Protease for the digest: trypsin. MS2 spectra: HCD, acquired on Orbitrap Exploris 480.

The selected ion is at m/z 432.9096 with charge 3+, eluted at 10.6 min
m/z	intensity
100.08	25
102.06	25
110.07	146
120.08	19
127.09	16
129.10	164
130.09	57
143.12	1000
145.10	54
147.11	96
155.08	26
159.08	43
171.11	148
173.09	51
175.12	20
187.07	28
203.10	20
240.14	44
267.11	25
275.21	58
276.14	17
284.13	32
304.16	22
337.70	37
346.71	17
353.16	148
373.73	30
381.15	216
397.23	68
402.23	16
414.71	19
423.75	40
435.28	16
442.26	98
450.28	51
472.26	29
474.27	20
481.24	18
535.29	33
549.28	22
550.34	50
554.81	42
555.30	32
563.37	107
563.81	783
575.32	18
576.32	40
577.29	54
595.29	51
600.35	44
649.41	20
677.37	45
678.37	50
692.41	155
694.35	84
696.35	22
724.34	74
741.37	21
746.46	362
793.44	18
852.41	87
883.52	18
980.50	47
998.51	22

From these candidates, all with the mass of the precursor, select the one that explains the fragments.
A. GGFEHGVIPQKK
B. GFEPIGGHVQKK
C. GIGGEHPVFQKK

GIGGEHPVFQKK, listed as C.

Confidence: 99%
Assigned peaks:
* 102.06 = imm. E
* 110.07 = imm. H
* 120.08 = imm. F
* 129.10 = y1-H2O
* 130.09 = y1-NH3
* 143.12 = a2
* 147.11 = y1
* 159.08 = int(GE-CO)
* 171.11 = b2
* 187.07 = int(GE)
* 267.11 = int(EH)
* 275.21 = y2
* 276.14 = b6 2+
* 373.73 = y6 2+
* 381.15 = int(GGEH)
* 442.26 = y7 2+
* 472.26 = int(PVFQ)
* 535.29 = y9 2+
* 550.34 = y4
* 554.81 = y10-H2O 2+
* 555.30 = y10-NH3 2+
* 563.81 = y10 2+
* 600.35 = int(PVFQK)
* 649.41 = y5
* 746.46 = y6
* 883.52 = y7